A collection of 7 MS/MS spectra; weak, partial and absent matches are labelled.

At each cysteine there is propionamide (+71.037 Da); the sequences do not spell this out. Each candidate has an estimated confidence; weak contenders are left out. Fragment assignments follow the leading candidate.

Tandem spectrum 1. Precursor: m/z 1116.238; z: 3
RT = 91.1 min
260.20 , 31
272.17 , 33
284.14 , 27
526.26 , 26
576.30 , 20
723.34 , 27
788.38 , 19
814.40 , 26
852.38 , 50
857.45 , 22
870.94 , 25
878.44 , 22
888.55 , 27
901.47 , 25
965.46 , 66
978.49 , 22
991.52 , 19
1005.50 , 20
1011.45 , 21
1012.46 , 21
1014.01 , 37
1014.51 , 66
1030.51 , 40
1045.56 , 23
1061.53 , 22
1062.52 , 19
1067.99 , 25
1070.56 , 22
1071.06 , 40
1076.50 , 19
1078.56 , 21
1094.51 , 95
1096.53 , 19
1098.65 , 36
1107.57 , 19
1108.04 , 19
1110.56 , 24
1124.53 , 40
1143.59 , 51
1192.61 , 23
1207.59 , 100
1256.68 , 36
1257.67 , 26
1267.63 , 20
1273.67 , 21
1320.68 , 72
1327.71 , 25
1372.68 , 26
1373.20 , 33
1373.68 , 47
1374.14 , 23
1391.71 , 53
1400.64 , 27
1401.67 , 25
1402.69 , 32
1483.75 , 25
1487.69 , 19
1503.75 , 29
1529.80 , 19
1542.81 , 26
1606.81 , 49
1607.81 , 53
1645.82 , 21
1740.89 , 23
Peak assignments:
  260.20 y2 +LK
  576.30 y5 +NSD
  723.34 y6 +M(ox)
  852.38 y7 +E
  965.46 y8 +L
  1094.51 y9 +E
  1207.59 y10 +L
  1320.68 y11 +L
  1391.71 y12 +A
  1606.81 y14 +SQ
  1483.75 b13
  814.40 b15^2 +SG
  1740.89 b16 +I
  870.94 b16^2
  978.49 b18^2 +SQ
  1014.01 b19^2 +A
  1070.56 b20^2 +L
  788.38 y7-CH4SO
  901.47 y8-CH4SO
  1030.51 y9-CH4SO
  1076.50 y9-H2O
  1143.59 y10-CH4SO
  1256.68 y11-CH4SO
  1327.71 y12-CH4SO
  1542.81 y14-CH4SO
  1005.50 b19-NH3^2
  1110.56 prec-NH3^3
  526.26 int PNGEK
  1014.51 b19^2 M+1
  1607.81 y14 M+1
Candidates: {"IVKPNGEKPDEFESGISQALLELEM(ox)NSDLK": "fairly high"}
Formula: C145H236N36O52S; From protein: Small ribosomal subunit protein eS7 (RPS7, P62081)

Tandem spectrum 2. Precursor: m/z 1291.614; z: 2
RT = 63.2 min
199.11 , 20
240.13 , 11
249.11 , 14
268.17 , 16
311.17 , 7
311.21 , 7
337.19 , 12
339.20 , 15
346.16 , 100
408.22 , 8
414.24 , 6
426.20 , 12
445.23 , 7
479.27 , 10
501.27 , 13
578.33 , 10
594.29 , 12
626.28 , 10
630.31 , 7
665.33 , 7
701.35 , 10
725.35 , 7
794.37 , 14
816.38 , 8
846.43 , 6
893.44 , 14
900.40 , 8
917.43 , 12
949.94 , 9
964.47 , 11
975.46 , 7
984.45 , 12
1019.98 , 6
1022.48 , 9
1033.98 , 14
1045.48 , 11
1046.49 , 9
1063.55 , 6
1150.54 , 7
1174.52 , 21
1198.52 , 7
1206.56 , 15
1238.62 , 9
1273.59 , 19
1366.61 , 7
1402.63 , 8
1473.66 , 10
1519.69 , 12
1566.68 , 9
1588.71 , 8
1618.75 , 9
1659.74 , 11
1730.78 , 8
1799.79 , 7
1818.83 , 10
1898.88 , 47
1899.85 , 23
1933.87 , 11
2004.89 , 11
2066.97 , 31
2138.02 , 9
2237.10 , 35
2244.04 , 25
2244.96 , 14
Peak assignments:
  249.11 y2 +TE
  346.16 y3 +P
  445.23 y4 +V
  846.43 y8
  975.46 y9 +E
  1046.49 y10 +A
  1519.69 y14
  1618.75 y15 +V
  1818.83 y17 +AE
  1933.87 y18 +D
  2004.89 y19 +A
  2244.04 y22 +PAA
  1206.56 y24^2 +PA
  268.17 b3 +VAP
  339.20 b4 +A
  578.33 b7 +PAA
  964.47 b11
  1063.55 b12 +V
  2066.97 b21
  1033.98 b21^2
  2138.02 b22 +A
  2237.10 b23 +V
  1730.78 y16-NH3
  311.21 a4
  199.11 int PT
  240.13 int APA
  311.17 int APAA
  337.19 int APAP
  408.22 int PAPAA
  414.24 int KDAV
  426.20 int PAAAD
  479.27 int PAPAAA
Candidates: {"VAPAPAAADAEVEQTDAESKDAVPTE": "high"}
Formula: C108H172N28O45; From protein: A-kinase anchor protein 8 (AKAP8, O43823)

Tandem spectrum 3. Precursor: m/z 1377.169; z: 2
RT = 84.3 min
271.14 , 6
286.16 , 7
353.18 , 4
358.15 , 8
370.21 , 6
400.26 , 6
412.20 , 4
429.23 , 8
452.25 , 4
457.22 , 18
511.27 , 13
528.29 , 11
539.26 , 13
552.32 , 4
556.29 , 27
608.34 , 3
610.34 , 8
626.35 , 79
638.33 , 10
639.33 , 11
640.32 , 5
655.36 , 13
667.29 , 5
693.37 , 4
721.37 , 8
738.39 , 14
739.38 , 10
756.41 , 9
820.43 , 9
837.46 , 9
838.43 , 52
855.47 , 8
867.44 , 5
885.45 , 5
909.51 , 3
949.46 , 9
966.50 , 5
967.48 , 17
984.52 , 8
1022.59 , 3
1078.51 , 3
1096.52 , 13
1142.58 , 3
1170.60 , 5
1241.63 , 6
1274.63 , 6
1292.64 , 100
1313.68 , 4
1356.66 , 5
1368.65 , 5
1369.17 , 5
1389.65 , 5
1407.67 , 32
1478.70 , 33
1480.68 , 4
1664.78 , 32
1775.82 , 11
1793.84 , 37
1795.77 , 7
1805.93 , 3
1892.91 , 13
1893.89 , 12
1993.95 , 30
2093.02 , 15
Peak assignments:
  909.51 y8
  1022.59 y9 +L
  1805.93 y16
  400.26 y4-H2O
  738.39 y13-NH3^2
  1368.65 prec-NH3^2
Candidates: {"LKEEDMAMNAQQDNILYQTVTGLK": "low"}

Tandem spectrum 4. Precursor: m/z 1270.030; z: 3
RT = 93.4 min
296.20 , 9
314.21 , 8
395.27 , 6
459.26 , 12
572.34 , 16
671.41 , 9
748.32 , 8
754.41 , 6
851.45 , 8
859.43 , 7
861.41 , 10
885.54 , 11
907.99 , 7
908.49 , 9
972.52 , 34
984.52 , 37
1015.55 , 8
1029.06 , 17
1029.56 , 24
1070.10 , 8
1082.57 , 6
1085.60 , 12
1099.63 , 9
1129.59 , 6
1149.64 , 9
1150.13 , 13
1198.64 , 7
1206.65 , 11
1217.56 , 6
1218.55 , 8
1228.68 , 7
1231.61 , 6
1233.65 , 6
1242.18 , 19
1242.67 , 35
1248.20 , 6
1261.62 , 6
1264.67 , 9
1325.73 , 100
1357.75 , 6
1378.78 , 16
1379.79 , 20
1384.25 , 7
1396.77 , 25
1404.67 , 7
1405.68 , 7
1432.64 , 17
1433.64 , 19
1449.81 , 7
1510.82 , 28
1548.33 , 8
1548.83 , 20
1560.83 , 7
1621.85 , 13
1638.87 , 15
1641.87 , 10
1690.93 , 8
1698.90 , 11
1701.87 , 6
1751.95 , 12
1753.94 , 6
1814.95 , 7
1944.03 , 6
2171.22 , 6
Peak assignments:
  459.26 y4
  572.34 y5 +I
  671.41 y6 +V
  885.54 y8 +TL
  1099.63 y10 +DV
  1228.68 y11 +E
  1325.73 y12 +P
  1396.77 y13 +A
  1510.82 y14 +N
  1638.87 y15 +Q
  1751.95 y16 +L
  1548.33 y29^2
  314.21 b3 +LIS
  1701.87 b17
  851.45 b17^2
  907.99 b18^2 +I
  1944.03 b19 +E
  972.52 b19^2
  1029.06 b20^2 +I
  1085.60 b21^2 +L
  1149.64 b22^2 +Q
  1206.65 b23^2 +N
  1242.18 b24^2 +A
  1621.85 y15-NH3
  296.20 b3-H2O
  395.27 b4-H2O
  1082.57 b11-NH3
  1233.65 b24-NH3^2
  1560.83 b30-NH3^2
  908.49 b18^2 M+1
  1029.56 b20^2 M+1
  1242.67 b24^2 M+1
  1548.83 y29^2 M+1
Candidates: {"LISVNSVSLEGVSHHAAIEILQNAPEDVTLVISQPK": "fairly high"}
Formula: C168H279N45O55; From protein: Tyrosine-protein phosphatase non-receptor type 13 (PTPN13, Q12923)

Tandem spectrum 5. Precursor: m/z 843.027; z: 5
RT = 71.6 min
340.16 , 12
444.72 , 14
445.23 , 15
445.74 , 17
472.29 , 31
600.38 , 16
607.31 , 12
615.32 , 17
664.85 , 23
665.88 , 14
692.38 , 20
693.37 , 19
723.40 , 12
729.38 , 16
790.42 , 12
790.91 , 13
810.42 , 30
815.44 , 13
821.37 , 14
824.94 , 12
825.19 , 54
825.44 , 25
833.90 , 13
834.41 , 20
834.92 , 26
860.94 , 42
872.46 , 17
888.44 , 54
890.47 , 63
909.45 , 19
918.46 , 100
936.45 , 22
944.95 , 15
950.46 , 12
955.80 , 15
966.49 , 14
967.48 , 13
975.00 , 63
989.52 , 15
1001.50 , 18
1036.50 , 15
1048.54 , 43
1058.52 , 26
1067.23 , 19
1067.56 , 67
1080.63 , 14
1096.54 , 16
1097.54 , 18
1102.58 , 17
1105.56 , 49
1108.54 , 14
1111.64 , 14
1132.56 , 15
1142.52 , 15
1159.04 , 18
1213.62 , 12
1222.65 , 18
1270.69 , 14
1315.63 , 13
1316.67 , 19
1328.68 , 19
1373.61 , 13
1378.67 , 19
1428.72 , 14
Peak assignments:
  472.29 y4
  600.38 y5 +K
  1080.63 y9
  665.88 y11^2 +LH
  723.40 y12^2 +D
  810.42 y13^2 +C
  860.94 y14^2 +T
  918.46 y15^2 +D
  975.00 y16^2 +L
  1048.54 y17^2 +F
  1105.56 y18^2 +N
  692.38 b6
  890.47 b8 +PT
  445.74 b8^2
  615.32 b11^2 +PQN
  1328.68 b12 +V
  664.85 b12^2
  944.95 b17^2
  1001.50 b18^2 +L
  1058.52 b19^2 +N
  909.45 y15-H2O^2
  966.49 y16-NH3^2
  1096.54 y18-H2O^2
  872.46 b8-H2O
  936.45 b17-NH3^2
Candidates: {"HKPELSPTPQNVQTDDTLNFLDTCDLHTEHIKPSLR": "fairly high"}
Formula: C182H288N52O61S; From protein: HAUS augmin-like complex subunit 6 (HAUS6, Q7Z4H7)

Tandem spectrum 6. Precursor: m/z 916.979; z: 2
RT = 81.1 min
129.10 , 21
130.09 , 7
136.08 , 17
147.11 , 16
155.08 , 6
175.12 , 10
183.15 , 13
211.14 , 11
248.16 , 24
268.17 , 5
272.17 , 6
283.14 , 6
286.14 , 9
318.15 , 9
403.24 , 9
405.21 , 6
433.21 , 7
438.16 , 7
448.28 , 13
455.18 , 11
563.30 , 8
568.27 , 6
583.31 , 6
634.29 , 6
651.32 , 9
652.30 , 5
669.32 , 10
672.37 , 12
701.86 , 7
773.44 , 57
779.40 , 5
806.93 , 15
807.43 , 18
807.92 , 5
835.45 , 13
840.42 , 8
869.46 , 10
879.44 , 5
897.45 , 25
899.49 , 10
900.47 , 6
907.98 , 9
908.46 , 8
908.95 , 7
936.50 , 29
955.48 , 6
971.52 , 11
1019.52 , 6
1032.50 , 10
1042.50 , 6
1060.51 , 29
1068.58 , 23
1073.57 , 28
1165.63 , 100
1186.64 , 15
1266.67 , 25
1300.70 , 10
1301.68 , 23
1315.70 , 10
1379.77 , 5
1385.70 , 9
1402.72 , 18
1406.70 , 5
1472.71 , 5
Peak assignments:
  147.11 y1 +K
  248.16 y2 +T
  448.28 y4 +SL
  563.30 y5 +D
  773.44 y7 +PI
  936.50 y8 +Y
  1073.57 y9 +H
  1186.64 y10 +L
  1315.70 y11 +E
  1402.72 y12 +S
  701.86 y12^2
  806.93 y14^2 +PL
  835.45 y15^2 +G
  318.15 b3 +YGP
  897.45 b8
  1060.51 b9 +Y
  1385.70 b12 +PID
  1472.71 b13 +S
  129.10 y1-H2O
  130.09 y1-NH3
  879.44 b8-H2O
  1042.50 b9-H2O
  869.46 a8
  907.98 prec-H2O^2
  908.46 prec-NH3^2
  155.08 int GP
  183.15 int PL-CO
  211.14 int PL
  268.17 int GPL
  136.08 imm. Y
  807.43 y14^2 M+1
Candidates: {"YGPLSELHYPIDSLTK": "high"}
Formula: C85H129N19O26; From protein: Probable RNA-binding protein 19 (RBM19, Q9Y4C8)

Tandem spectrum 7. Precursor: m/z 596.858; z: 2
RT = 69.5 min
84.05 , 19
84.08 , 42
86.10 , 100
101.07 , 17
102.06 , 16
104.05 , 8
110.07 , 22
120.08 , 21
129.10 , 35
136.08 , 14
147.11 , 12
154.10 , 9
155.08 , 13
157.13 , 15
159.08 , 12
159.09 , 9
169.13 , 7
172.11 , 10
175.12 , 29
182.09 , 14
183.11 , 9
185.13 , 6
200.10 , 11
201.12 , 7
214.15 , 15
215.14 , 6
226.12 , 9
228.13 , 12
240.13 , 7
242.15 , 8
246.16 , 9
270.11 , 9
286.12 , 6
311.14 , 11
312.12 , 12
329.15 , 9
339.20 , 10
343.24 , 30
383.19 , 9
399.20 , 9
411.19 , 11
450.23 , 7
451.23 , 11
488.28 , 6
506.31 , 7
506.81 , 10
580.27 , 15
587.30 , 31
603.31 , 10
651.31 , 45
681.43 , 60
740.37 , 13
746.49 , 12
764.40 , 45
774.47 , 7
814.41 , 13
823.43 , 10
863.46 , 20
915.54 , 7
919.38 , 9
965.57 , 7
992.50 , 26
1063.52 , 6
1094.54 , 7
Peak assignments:
  147.11 y1 +K
  343.24 y3 +PV
  681.43 y6 +PQI
  228.13 b2 +LN
  399.20 b4 +NG
  129.10 y1-H2O
  286.12 int NNG
  339.20 int IPQ
  84.05 imm. Q-NH3
  84.08 imm. K-NH3
  86.10 imm. L/I
  101.07 imm. Q
Candidates: {"LNNGIPQIPVK": "high"}
Formula: C54H93N15O15; From protein: 3'-5' RNA helicase YTHDC2 (YTHDC2, Q9H6S0)

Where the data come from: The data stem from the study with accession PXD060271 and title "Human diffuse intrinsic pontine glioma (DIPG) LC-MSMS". In terms of species, the sample is from Homo sapiens. Digestion was done with trypsin. Measured on Q Exactive HF (HCD).